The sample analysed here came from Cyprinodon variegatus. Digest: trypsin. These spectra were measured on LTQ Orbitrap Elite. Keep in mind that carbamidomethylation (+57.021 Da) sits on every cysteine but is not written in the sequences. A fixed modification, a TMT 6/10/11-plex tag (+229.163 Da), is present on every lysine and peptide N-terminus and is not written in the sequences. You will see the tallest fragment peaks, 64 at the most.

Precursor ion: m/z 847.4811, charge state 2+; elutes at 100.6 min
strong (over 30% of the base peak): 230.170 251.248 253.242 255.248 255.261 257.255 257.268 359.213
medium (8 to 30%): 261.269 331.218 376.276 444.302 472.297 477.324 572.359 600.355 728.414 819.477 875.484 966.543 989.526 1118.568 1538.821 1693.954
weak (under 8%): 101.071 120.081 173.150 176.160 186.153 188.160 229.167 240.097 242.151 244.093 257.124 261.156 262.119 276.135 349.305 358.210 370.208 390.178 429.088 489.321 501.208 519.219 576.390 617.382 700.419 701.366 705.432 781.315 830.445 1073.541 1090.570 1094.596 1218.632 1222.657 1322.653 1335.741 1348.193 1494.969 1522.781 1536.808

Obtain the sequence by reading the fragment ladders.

The precursor sits at m/z 847.4811 with charge 2+, so the neutral mass is 1692.948 Da.

The y-ion series, read from the C-terminus, with a start of 19.018 (water plus a proton):
y1 376.276: +357.258 = K(+229.16)
y2 477.324: +101.048 = T
y3 576.390: +99.066 = V
y4 705.432: +129.042 = E
y5 819.477: +114.045 = N
y6 966.543: +147.066 = F
y7 1094.596: +128.053 = Q
y8 1222.657: +128.061 = Q
y9 1335.741: +113.084 = L/I
How far from the last y ion to MH+? 358.21 = E with the terminal +229.16

b series from the N-terminal end, starting value H+ (1.007):
b1 359.213: +358.206 = E with the terminal +229.16
b2 472.297: +113.084 = L/I
b3 600.355: +128.058 = Q
b4 728.414: +128.059 = Q
b5 875.484: +147.070 = F
b6 989.526: +114.042 = N
b7 1118.568: +129.042 = E
Between the last b ion and the whole peptide (MH+ - H2O): 557.38 = a gap, left open

The matched peptide reads EIQQFNEVTK and has a calculated mass of 1692.945 Da. Caveat: nothing in these steps tells L from I.

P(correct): 0.99
Peak annotations:
101.071: imm(Q)
120.081: imm(F)
230.170: cleaved tag
331.218: a1
359.213: b1
370.208: int. IQQ
376.276: y1
390.178: int. QFN
444.302: a2
472.297: b2
477.324: y2
519.219: int. QFNE
572.359: a3
576.390: y3
600.355: b3
700.419: a4
705.432: y4
728.414: b4
819.477: y5
875.484: b5
966.543: y6
989.526: b6
1090.570: a7
1094.596: y7
1118.568: b7
1222.657: y8
1335.741: y9
1693.954: parent